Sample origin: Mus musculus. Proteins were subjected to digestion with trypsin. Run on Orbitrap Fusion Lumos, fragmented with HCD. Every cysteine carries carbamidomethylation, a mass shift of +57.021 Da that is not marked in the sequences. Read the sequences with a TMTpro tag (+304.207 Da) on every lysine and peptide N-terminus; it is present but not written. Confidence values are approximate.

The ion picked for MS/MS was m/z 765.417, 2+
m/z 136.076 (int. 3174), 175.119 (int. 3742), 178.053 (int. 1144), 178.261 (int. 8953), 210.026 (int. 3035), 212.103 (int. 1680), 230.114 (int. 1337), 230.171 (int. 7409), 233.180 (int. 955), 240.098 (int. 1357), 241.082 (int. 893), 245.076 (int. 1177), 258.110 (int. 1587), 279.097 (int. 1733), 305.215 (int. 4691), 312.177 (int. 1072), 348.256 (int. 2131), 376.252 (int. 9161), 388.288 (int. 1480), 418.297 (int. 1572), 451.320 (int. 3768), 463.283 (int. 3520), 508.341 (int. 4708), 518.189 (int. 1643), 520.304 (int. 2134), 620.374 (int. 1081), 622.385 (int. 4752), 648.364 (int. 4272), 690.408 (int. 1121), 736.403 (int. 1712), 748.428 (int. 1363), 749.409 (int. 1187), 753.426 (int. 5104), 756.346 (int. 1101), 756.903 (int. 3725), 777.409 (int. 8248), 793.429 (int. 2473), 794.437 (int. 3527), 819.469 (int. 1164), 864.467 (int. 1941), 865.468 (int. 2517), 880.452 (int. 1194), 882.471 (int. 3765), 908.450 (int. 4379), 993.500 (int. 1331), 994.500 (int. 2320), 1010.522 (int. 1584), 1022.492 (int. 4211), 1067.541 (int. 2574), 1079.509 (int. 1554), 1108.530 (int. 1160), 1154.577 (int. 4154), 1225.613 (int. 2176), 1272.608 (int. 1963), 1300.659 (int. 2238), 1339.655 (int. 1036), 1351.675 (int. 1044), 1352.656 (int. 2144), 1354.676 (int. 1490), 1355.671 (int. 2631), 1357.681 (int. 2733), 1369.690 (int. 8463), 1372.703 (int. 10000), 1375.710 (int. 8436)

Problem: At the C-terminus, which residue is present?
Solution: It is lysine (K).

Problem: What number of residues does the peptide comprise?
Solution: A total of 9 residues.

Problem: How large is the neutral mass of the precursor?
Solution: The value is 1528.819 Da, the product of (m/z − 1.00728) and 2.

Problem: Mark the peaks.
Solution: 451.32 -> y1 | 508.34 -> y2 | 622.39 -> y3 | 753.43 -> y4 | 882.47 -> y5 | 1010.52 -> y6 | 1067.54 -> y7 | 1154.58 -> y8 | 376.25 -> b1 | 463.28 -> b2 | 520.30 -> b3 | 648.36 -> b4 | 777.41 -> b5 | 908.45 -> b6 | 1022.49 -> b7 | 1079.51 -> b8 | 736.40 -> y4-NH3 | 864.47 -> y5-H2O | 993.50 -> y6-NH3 | 348.26 -> a1 | 749.41 -> a5 | 880.45 -> a6 | 994.50 -> a7 | 756.90 -> precursor-NH3++ | 230.11 -> internal-QE-CO | 240.10 -> internal-QE-H2O | 258.11 -> internal-QE | 305.22 -> cleaved tag

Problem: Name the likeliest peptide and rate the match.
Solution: ASGQEMNGK
Certainty: high, 99%

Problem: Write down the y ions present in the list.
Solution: y1, y2, y3, y4, y5, y6, y7 and y8.

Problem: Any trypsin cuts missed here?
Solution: No site was missed.

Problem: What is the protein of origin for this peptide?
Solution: Tubulin polymerization-promoting protein family member 3 (Tppp3, Q9CRB6), residues 25 to 33.

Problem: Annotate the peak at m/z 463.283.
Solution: The ion at m/z 463.283 is b2, corresponding to the first 2 residues (AS), charge 1+.